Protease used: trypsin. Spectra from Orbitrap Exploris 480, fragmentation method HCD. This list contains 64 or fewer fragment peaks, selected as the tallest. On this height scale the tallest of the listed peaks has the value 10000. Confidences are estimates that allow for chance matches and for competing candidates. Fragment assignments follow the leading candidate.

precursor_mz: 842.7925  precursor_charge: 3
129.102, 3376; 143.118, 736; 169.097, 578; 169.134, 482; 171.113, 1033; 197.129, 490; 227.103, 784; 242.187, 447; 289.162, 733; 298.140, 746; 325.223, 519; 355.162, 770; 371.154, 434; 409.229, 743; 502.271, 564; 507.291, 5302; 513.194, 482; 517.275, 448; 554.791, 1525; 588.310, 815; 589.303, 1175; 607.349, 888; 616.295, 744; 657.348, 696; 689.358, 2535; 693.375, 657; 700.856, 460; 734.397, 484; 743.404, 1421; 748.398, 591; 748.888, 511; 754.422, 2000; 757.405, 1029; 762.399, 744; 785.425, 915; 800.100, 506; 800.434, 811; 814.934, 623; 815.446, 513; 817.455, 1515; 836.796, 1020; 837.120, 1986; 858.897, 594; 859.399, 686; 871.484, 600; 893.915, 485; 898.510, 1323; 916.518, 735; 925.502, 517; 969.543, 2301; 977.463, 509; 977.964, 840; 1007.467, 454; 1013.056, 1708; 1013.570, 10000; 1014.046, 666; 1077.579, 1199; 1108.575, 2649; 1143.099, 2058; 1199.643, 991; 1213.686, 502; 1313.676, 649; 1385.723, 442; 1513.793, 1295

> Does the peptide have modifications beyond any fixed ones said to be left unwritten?
No modification to report.

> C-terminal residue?
R, arginine.

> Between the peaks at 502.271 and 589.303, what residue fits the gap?
It works out to 87.032, which fits serine (S) (residue mass 87.032).

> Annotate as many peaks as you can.
289.162: y3+
517.275: y5+
588.310: y6+
689.358: y7+
817.455: y8+
409.229: y8++
916.518: y9+
1013.570: y10+
507.291: y10++
1213.686: y12+
607.349: y12++
1385.723: y14+
693.375: y14++
814.934: y16++
871.484: y17++
969.543: y19++
1013.056: y20++
1077.579: y21++
1143.099: y22++
762.399: y22+++
1199.643: y23++
800.100: y23+++
242.187: b2+
502.271: b4+
589.303: b5+
785.425: b7+
898.510: b8+
1313.676: b12+
657.348: b12++
700.856: b13++
1513.793: b14+
757.405: b14++
800.434: y8-NH3+
748.398: b14-H2O++
748.888: b14-NH3++
836.796: p-H2O+++
837.120: p-NH3+++
143.118: internal AV-CO
169.134: internal PV-CO
171.113: internal AV
197.129: internal PV
325.223: internal PVK

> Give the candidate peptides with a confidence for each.
KLMESPVLKDGDSIPVKTAVEGGR (prob. 0.99)